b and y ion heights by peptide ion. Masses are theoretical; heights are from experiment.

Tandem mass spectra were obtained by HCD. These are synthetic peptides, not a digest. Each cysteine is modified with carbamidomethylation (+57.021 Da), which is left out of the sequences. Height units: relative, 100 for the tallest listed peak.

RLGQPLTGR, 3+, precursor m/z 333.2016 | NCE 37
• {333.188, 100} (y3+)
• {175.119, 69} (y1+)
• {455.272, 64} (b4+)
• {327.214, 48} (b3+)
• {446.272, 22} (y4+)
• {232.140, 13} (y2+)
• {270.192, 13} (b2+)
• {543.325, 11} (y5+)
• {272.166, 1} (y5++)

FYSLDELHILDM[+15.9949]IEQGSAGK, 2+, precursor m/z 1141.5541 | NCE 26
• {1164.557, 100} (y11+)
• {1118.552, 82} (b9+)
• {1005.468, 67} (b8+)
• {986.488, 63} (y18++)
• {936.445, 62} (y9+)
• {1414.699, 54} (y13+)
• {1277.641, 50} (y12+)
• {419.225, 47} (y5+)
• {1346.663, 47} (b11+)
• {275.171, 43} (y3+)
• {1051.472, 42} (y10+)
• {676.326, 35} (y7+)
• {547.283, 31} (y6+)
• {1231.636, 30} (b10+)
• {1068.501, 27} (b19++)
• {626.282, 25} (b5+)
• {868.409, 25} (b7+)
• {828.917, 22} (y15++)
• {204.134, 14} (y2+)
• {362.203, 11} (y4+)
• {755.325, 11} (b6+)
• {942.972, 11} (y17++)
• {1039.991, 11} (b18++)
• {311.139, 9} (b2+)

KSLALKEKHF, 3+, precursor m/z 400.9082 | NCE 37
• {303.145, 100} (y2+)
• {166.086, 31} (y1+)
• {688.378, 26} (y5+)
• {560.283, 19} (y4+)
• {431.240, 17} (y3+)
• {872.499, 15} (y7+)
• {400.255, 11} (b4+)
• {436.753, 10} (y7++)
• {801.462, 10} (y6+)
• {401.235, 8} (y6++)
• {329.218, 6} (b3+)
• {344.692, 6} (y5++)
• {536.811, 6} (y9++)
• {216.134, 3} (b2+)
• {493.295, 3} (y8++)
• {513.340, 3} (b5+)
• {770.477, 3} (b7+)